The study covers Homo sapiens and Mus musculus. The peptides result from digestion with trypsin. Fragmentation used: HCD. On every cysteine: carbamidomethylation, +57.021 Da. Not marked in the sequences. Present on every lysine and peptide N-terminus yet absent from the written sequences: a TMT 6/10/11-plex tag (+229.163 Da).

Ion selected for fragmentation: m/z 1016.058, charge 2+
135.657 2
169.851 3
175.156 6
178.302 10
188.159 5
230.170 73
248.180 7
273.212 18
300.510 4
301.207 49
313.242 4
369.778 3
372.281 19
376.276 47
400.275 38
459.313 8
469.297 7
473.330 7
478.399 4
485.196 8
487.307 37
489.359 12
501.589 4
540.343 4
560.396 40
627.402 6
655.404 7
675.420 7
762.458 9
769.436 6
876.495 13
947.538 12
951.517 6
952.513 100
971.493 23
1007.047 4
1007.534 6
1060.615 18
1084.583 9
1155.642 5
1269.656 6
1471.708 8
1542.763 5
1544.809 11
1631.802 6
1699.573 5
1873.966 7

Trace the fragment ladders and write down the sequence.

The precursor, m/z 1016.058 with charge state 2+, has neutral mass 2030.101 Da.

Stepping through the y ions from the C-terminus, beginning from water plus a proton (19.018):
y1 376.276: +357.258 = K(+229.16)
y2 489.359: +113.083 = L/I
y3 560.396: +71.037 = A
y4 675.420: +115.024 = D
y5 762.458: +87.038 = S
y6 876.495: +114.037 = N
y7 947.538: +71.043 = A
y8 1060.615: +113.077 = L/I
y 1544.809: +484.194 = unidentified residues
Whole peptide (MH+) minus the last y ion: 486.30 = a gap consistent with R + T, after taking off the terminal +229.16

Take a proton (1.007) as the start and read the b series from the N-terminus:
b1 301.207: +300.200 = A with the terminal +229.16
b2 400.275: +99.068 = V
b3 487.307: +87.032 = S
b5 655.404: +168.097 = a gap consistent with A + P
b6 769.436: +114.032 = N
b8 971.493: +202.057 = a gap consistent with D + S
b9 1084.583: +113.090 = L/I
b11 1269.656: +185.073 = a gap consistent with A + N, or G + Q
b13 1471.708: +202.052 = a gap consistent with D + S
b14 1542.763: +71.055 = A
Beyond the last b ion, up to the whole peptide (MH+, less water): 470.34 = a gap consistent with K(+229.16) + L/I

These steps get as far as AVS(168.097 Da)N(202.057 Da)LANSDALK, leaving the gaps open. Leu and Ile weigh the same, so both are written L.

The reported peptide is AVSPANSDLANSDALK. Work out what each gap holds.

The gap of 168.097 is PA, calculated 168.090.
The gap of 202.057 is SD, calculated 202.059.
Its calculated mass is 2030.105 Da, and the precursor gives 2030.101.

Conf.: very high, 99%
Fragment annotation: {"230.170": "whole tag", "273.212": "a1", "301.207": "b1", "372.281": "a2", "376.276": "y1", "400.275": "b2", "459.313": "a3", "469.297": "b3-H2O", "485.196": "internal-PANSD", "487.307": "b3", "489.359": "y2", "560.396": "y3", "627.402": "a5", "655.404": "b5", "675.420": "y4", "762.458": "y5", "769.436": "b6", "876.495": "y6", "947.538": "y7", "971.493": "b8", "1007.047": "p-H2O²⁺", "1007.534": "p-NH3²⁺", "1060.615": "y8", "1084.583": "b9", "1155.642": "b10", "1269.656": "b11", "1471.708": "b13", "1542.763": "b14", "1544.809": "y13"}